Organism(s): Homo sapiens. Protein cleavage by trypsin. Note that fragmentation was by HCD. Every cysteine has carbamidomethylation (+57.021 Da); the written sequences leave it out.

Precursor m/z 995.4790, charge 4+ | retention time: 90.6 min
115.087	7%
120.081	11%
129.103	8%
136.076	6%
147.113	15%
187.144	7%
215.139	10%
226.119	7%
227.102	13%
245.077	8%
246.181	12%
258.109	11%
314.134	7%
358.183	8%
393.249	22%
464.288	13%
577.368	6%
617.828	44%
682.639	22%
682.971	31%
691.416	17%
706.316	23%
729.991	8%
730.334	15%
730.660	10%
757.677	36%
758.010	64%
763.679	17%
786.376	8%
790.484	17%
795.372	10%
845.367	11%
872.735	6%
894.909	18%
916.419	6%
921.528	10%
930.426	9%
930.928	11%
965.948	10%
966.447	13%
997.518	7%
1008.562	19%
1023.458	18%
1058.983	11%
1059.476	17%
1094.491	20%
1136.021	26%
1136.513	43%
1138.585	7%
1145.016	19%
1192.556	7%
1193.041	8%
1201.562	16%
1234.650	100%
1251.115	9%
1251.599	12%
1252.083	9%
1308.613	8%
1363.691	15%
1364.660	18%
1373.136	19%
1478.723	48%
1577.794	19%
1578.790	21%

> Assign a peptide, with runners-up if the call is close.
- SRNPGKDDCAKEEMAVAADAATLVDEPESMVNLAFVK	near certain, 99%

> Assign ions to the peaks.
147.113: y1 +K, 246.181: y2 +V, 393.249: y3 +F, 464.288: y4 +A, 577.368: y5 +L, 691.416: y6 +N, 790.484: y7 +V, 921.528: y8 +M, 1008.562: y9 +S, 1234.650: y11 +PE, 617.828: y11 2+, 1363.691: y12 +E, 1478.723: y13 +D, 1577.794: y14 +V, 358.183: b3 +SRN, 845.367: b15 2+, 894.909: b16 2+ +V, 930.426: b17 2+ +A, 965.948: b18 2+ +A, 1023.458: b19 2+ +D, 682.639: b19 3+, 1058.983: b20 2+ +A, 706.316: b20 3+, 1094.491: b21 2+ +A, 729.991: b21 3+, 1145.016: b22 2+ +T, 763.679: b22 3+, 1201.562: b23 2+ +L, 1308.613: b25 2+ +VD, 872.735: b25 3+, 1373.136: b26 2+ +E, 129.103: y1-H2O, 1136.021: b22-H2O 2+, 1136.513: b22-NH3 2+, 1192.556: b23-H2O 2+, 1193.041: b23-NH3 2+, 187.144: int. TL-CO, 215.139: int. TL, 227.102: int. EP, 245.077: int. DE, 258.109: int. AAD, 314.134: int. PES, 120.081: immonium F, 682.971: b19 3+ isotope, 930.928: b17 2+ isotope, 966.447: b18 2+ isotope, 1059.476: b20 2+ isotope, 1578.790: y14 isotope